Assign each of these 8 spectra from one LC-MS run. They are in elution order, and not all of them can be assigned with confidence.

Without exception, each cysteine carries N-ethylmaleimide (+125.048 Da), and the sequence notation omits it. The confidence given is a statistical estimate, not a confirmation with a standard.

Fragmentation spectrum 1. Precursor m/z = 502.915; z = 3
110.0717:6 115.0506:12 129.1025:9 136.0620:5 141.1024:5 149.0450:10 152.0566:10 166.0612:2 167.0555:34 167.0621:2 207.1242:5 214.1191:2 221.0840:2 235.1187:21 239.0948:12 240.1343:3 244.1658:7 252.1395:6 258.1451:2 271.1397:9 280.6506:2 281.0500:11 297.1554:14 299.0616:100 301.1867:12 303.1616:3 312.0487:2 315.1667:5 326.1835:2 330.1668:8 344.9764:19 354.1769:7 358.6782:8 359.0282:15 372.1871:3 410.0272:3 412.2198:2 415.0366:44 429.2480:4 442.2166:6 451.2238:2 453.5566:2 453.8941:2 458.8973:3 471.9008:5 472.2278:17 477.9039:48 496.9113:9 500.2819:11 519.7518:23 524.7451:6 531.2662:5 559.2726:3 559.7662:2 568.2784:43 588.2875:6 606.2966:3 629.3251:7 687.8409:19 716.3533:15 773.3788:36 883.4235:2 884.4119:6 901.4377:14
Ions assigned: 244.1658 (y2+); 301.1867 (y3+); 429.2480 (y4+); 500.2819 (y5+); 629.3251 (y6+); 315.1667 (y6++); 716.3533 (y7+); 358.6782 (y7++); 773.3788 (y8+); 901.4377 (y9+); 451.2238 (y9++); 519.7518 (y10++); 568.2784 (y11++); 372.1871 (b2+); 606.2966 (b4+); 129.1025 (y1-H2O+); 412.2198 (y4-NH3+); 883.4235 (y9-H2O+); 884.4119 (y9-NH3+); 442.2166 (y9-H2O++); 559.2726 (y11-H2O++); 559.7662 (y11-NH3++); 354.1769 (b2-H2O+); 588.2875 (b4-H2O+); 496.9113 (precursor-H2O+++); 110.0717 (H immonium)
ID: EK(gg)PHQGSEAQGPK, probability 0.99
Cleavages seen: 10 of 12
Source protein: Coiled-coil domain-containing protein 86 (CELE_F53B2.8, Q95QF1)
Taxon: Caenorhabditis elegans

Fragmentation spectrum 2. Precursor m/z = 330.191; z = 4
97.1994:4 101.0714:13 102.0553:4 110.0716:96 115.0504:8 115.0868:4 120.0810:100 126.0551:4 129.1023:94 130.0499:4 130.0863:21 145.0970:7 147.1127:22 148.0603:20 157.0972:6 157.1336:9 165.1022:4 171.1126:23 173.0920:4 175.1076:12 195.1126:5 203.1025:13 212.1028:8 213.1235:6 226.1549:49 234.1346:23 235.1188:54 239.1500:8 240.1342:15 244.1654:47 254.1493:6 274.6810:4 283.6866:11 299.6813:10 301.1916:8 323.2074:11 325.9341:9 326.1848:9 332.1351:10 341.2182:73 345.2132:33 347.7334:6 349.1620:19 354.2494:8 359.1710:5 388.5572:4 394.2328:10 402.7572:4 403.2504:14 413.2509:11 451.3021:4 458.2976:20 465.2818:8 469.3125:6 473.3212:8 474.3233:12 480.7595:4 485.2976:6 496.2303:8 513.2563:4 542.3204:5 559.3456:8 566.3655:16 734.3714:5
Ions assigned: 147.1127 (y1+); 244.1654 (y2+); 341.2182 (y3+); 171.1126 (y3++); 469.3125 (y4+); 566.3655 (y5+); 283.6866 (y5++); 347.7334 (y6++); 485.2976 (y8++); 542.3204 (y9++); 394.2328 (y10+++); 235.1188 (b2+); 349.1620 (b3+); 496.2303 (b4+); 129.1023 (y1-H2O+); 130.0863 (y1-NH3+); 226.1549 (y2-H2O+); 323.2074 (y3-H2O+); 451.3021 (y4-H2O+); 403.2504 (y7-NH3++); 332.1351 (b3-NH3+); 734.3714 (b6-H2O+); 480.7595 (b8-NH3++); 325.9341 (precursor-NH3++++); 195.1126 (internal PP); 212.1028 (internal PN); 354.2494 (internal KPK); 359.1710 (internal PNF); 101.0714 (Q immonium); 110.0716 (H immonium); 120.0810 (F immonium); 326.1848 (precursor-NH3++++ isotope)
ID: HPNFQKPKPPK, probability 0.99
Cleavages seen: 10 of 10
Source protein: Myosin-3 (myo-3, P12844)
Taxon: Caenorhabditis elegans

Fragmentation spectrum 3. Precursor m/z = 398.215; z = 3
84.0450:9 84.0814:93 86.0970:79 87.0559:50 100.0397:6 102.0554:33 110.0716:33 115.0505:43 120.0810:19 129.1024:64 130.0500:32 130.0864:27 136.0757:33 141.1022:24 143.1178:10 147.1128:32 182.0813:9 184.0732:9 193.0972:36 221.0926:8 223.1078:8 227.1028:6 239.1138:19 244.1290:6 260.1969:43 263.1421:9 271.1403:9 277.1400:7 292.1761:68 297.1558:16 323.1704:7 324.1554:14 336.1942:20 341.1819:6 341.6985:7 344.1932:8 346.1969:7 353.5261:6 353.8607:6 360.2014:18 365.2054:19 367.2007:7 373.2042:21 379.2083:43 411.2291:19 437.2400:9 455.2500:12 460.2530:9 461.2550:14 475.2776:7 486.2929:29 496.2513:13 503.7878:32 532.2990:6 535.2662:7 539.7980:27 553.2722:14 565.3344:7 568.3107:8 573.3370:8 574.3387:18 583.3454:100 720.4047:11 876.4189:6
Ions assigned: 147.1128 (y1+); 260.1969 (y2+); 486.2929 (y4+); 583.3454 (y5+); 292.1761 (y5++); 720.4047 (y6+); 411.2291 (y7++); 532.2990 (y8++); 130.0500 (b1+); 129.1024 (y1-H2O+); 130.0864 (y1-NH3+); 565.3344 (y5-H2O+); 102.0554 (a1+); 344.1932 (a2+); 324.1554 (internal PPE); 437.2400 (internal PPEL); 84.0450 (E-H2O immonium); 84.0814 (K-NH3 immonium); 86.0970 (L/I immonium); 110.0716 (H immonium)
ID: (ac)-SK(gg)THPPELK, probability 0.95
Cleavages seen: 7 of 8
Source protein: Probable small nuclear ribonucleoprotein G (snr-7, Q9N4G9)
Taxon: Caenorhabditis elegans

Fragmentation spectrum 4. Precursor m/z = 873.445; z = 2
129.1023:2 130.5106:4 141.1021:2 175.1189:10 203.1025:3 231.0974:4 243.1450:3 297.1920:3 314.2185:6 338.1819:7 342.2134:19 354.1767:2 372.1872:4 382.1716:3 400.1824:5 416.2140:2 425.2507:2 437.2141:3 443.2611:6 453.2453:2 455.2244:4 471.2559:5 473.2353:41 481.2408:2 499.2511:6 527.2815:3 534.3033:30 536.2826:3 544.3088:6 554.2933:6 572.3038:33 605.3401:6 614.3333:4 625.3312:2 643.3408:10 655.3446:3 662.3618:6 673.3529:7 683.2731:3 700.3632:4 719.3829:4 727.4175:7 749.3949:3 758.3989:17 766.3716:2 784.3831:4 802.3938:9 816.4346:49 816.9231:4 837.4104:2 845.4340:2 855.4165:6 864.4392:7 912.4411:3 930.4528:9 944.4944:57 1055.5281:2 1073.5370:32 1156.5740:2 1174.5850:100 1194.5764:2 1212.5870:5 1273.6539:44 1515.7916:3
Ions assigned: 175.1189 (y1+); 338.1819 (y2+); 534.3033 (y4+); 605.3401 (y5+); 662.3618 (y6+); 719.3829 (y7+); 816.4346 (y8+); 944.4944 (y10+); 1073.5370 (y11+); 1174.5850 (y12+); 1273.6539 (y13+); 1515.7916 (y14+); 758.3989 (y14++); 231.0974 (b2+); 473.2353 (b3+); 572.3038 (b4+); 673.3529 (b5+); 802.3938 (b6+); 930.4528 (b8+); 1212.5870 (b12+); 1055.5281 (y11-H2O+); 1156.5740 (y12-H2O+); 749.3949 (y14-H2O++); 455.2244 (b3-H2O+); 554.2933 (b4-H2O+); 655.3446 (b5-H2O+); 784.3831 (b6-H2O+); 855.4165 (b7-H2O+); 912.4411 (b8-H2O+); 1194.5764 (b12-H2O+); 203.1025 (a2+); 544.3088 (a4+); 864.4392 (precursor-H2O++); 314.2185 (internal K(gg)V-CO); 342.2134 (internal K(gg)V); 354.1767 (internal EK(gg)-H2O); 372.1872 (internal EK(gg)); 425.2507 (internal K(gg)VT-H2O); 443.2611 (internal K(gg)VT); 453.2453 (internal EK(gg)V-H2O); 471.2559 (internal EK(gg)V)
ID: TEK(gg)VTEAGPGGAPVYR, probability 0.99
Cleavages seen: 12 of 15
Source protein: Plectin/eS10 N-terminal domain-containing protein (rps-10, O01869)
Taxon: Caenorhabditis elegans

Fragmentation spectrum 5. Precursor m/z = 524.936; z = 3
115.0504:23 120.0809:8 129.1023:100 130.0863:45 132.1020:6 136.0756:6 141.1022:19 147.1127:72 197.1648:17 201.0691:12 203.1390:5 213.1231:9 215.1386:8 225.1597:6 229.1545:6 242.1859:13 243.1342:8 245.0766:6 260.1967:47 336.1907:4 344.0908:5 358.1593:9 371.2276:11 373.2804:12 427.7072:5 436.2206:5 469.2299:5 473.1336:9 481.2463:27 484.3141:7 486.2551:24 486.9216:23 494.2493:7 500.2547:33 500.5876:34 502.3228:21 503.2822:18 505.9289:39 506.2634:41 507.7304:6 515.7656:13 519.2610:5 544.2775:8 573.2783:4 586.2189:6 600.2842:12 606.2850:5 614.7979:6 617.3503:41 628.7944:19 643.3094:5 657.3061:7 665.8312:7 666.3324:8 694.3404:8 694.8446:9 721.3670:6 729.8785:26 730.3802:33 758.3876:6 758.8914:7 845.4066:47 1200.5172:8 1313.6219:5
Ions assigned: 147.1127 (y1+); 260.1967 (y2+); 373.2804 (y3+); 502.3228 (y4+); 617.3503 (y5+); 845.4066 (y6+); 544.2775 (y7++); 242.1859 (b2+); 371.2276 (b3+); 486.2551 (b4+); 1200.5172 (b8+); 657.3061 (b9++); 129.1023 (y1-H2O+); 130.0863 (y1-NH3+); 484.3141 (y4-H2O+); 225.1597 (b2-NH3+); 469.2299 (b4-NH3+); 519.2610 (precursor-NH3+++); 358.1593 (internal IED); 473.1336 (internal CDE); 586.2189 (internal CDEI)
ID: KIEDK(gg)CDEILK, probability 0.99
Cleavages seen: 9 of 10
Source protein: Heat shock protein hsp-1 (hsp-1, P09446)
Taxon: Caenorhabditis elegans

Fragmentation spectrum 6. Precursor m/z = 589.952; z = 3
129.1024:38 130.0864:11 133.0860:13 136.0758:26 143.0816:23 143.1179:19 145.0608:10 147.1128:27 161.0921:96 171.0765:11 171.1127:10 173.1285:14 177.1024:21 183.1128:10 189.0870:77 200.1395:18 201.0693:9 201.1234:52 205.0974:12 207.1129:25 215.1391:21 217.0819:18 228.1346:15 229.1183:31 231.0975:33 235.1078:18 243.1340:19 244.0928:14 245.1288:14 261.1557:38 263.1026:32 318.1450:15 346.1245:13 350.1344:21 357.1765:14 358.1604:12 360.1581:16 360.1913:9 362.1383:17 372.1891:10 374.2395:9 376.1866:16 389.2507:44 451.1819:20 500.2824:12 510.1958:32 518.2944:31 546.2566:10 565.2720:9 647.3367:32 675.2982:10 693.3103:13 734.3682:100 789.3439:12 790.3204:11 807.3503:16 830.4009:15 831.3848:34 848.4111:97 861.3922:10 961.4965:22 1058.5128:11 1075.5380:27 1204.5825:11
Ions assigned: 147.1128 (y1+); 389.2507 (y2+); 518.2944 (y3+); 647.3367 (y4+); 734.3682 (y5+); 848.4111 (y6+); 961.4965 (y7+); 1075.5380 (y8+); 1204.5825 (y9+); 189.0870 (b2+); 451.1819 (b4+); 693.3103 (b6+); 807.3503 (b7+); 129.1024 (y1-H2O+); 130.0864 (y1-NH3+); 500.2824 (y3-H2O+); 830.4009 (y6-H2O+); 831.3848 (y6-NH3+); 1058.5128 (y8-NH3+); 171.0765 (b2-H2O+); 318.1450 (b3-H2O+); 546.2566 (b5-H2O+); 675.2982 (b6-H2O+); 789.3439 (b7-H2O+); 790.3204 (b7-NH3+); 161.0921 (a2+); 200.1395 (internal NL-CO); 201.1234 (internal DL-CO); 207.1129 (internal SF-CO); 215.1391 (internal LE-CO); 217.0819 (internal SE); 228.1346 (internal NL); 229.1183 (internal DL); 235.1078 (internal SF); 243.1340 (internal LE); 244.0928 (internal EN); 263.1026 (internal FD); 346.1245 (internal SEE); 350.1344 (internal SFD); 357.1765 (internal LEN); 358.1604 (internal DLE); 372.1891 (internal EK(gg)); 376.1866 (internal FDL)
ID: TSFDLENLNSEEK(gg)K, probability 0.99
Cleavages seen: 11 of 13
Source protein: Transmembrane protein 144 homolog (CELE_W02D3.4, O01810)
Taxon: Caenorhabditis elegans

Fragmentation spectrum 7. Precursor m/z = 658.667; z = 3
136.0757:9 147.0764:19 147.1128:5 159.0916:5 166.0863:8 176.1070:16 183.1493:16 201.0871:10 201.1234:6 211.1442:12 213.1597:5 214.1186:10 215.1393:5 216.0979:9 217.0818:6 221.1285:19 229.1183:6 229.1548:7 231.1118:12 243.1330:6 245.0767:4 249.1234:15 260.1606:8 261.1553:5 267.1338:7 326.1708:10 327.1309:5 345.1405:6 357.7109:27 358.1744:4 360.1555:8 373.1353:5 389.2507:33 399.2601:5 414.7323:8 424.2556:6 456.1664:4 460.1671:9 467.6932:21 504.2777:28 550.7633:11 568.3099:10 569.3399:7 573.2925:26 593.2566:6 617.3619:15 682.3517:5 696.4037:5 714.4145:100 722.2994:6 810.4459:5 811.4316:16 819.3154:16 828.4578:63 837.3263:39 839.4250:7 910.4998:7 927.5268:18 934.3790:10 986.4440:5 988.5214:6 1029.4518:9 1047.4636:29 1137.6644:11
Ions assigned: 147.1128 (y1+); 389.2507 (y2+); 504.2777 (y3+); 617.3619 (y4+); 714.4145 (y5+); 357.7109 (y5++); 828.4578 (y6+); 414.7323 (y6++); 927.5268 (y7+); 1137.6644 (y9+); 569.3399 (y9++); 249.1234 (b2+); 593.2566 (b5+); 722.2994 (b6+); 837.3263 (b7+); 934.3790 (b8+); 1047.4636 (b9+); 696.4037 (y5-H2O+); 810.4459 (y6-H2O+); 811.4316 (y6-NH3+); 910.4998 (y7-NH3+); 231.1118 (b2-H2O+); 360.1555 (b3-H2O+); 819.3154 (b7-H2O+); 1029.4518 (b9-H2O+); 221.1285 (a2+); 183.1493 (internal PL-CO); 201.1234 (internal ID-CO); 211.1442 (internal PL); 213.1597 (internal LV); 214.1186 (internal VN); 216.0979 (internal SQ); 217.0818 (internal ES); 229.1183 (internal ID); 245.0767 (internal ED); 326.1708 (internal DPL); 327.1309 (internal ESQ-H2O); 345.1405 (internal ESQ); 358.1744 (internal DK(gg)); 373.1353 (internal QED); 424.2556 (internal PLVN); 460.1671 (internal SQED); 568.3099 (internal PIDK(gg))
ID: FTESQEDPLVNPIDK(gg)K, probability 0.99
Cleavages seen: 12 of 15
Source protein: G protein gamma domain-containing protein (gpc-2, G5ECT6)
Taxon: Caenorhabditis elegans

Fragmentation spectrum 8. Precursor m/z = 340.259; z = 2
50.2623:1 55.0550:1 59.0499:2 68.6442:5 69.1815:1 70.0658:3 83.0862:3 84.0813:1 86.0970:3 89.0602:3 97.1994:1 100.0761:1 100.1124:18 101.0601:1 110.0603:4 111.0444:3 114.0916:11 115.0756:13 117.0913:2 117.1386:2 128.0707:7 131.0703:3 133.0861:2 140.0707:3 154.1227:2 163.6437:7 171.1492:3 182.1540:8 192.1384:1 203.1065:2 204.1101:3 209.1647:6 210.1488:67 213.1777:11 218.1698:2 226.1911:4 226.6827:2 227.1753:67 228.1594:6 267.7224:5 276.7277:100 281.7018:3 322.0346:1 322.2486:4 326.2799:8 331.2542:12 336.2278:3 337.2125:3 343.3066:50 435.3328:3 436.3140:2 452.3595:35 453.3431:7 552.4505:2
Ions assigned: nothing assigned
ID: no confident match

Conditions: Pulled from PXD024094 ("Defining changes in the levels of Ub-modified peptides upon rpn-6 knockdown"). Organism(s): Caenorhabditis elegans. Recorded for this sample: material: whole worms; genotype: wild type; time: day 5 of adulthood; extract: diGly (K-ε-GG) peptide enrichment; treatment: rpn-6 RNAi. Digested with trypsin. Instrument: Q Exactive HF; fragmentation: HCD.